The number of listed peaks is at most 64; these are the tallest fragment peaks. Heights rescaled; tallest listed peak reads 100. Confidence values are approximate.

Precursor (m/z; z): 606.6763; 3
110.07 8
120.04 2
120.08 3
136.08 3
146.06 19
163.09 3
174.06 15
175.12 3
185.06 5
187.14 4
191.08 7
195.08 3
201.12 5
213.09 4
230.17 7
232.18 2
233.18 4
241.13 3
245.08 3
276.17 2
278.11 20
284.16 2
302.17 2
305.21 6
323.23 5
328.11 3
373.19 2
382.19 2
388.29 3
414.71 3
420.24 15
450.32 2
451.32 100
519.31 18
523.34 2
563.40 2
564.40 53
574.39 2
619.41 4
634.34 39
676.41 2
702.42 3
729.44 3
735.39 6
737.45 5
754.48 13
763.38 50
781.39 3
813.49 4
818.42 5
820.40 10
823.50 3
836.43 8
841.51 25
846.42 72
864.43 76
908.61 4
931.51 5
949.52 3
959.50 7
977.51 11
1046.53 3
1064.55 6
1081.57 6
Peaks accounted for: 451.32 y1; 564.40 y2; 754.48 y3; 841.51 y4; 420.24 b1; 519.31 b2; 634.34 b3; 763.38 b4; 864.43 b5; 977.51 b6; 1064.55 b7; 737.45 y3-NH3; 823.50 y4-H2O; 846.42 b5-H2O; 959.50 b6-H2O; 1046.53 b7-H2O; 735.39 a4; 836.43 a5; 949.52 a6; 201.12 int IS; 245.08 int DE; 278.11 int SW[+3.9949]; 284.16 int TIS-H2O; 302.17 int TIS; 305.21 intact tag
Suggested sequence: [+304.2071]-DVDETISW[+3.9949]IK[+304.2071]
P(correct): 0.90
Chemical formula: C69[13C]14H134N14[15N]4O26; Monoisotopic mass: 1817.0068 Da; Precursor error: +0.2 ppm; Bond coverage: 9 of 9; Taxon: Python bivittatus; Precursor neutral mass: 1817.007 Da; Order taken from the database: none

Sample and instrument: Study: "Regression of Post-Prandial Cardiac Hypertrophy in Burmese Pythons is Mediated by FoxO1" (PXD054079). The biological material was derived from Python bivittatus. Recorded for this sample: material: heart ventricle tissue; mixed: pooled feeding timepoints (TMT multiplex). The proteins had been digested by trypsin. The experiment used Q Exactive HF-X as its mass spectrometer. Processing: isotope clusters collapsed and converted to charge 1; other peaks left as measured.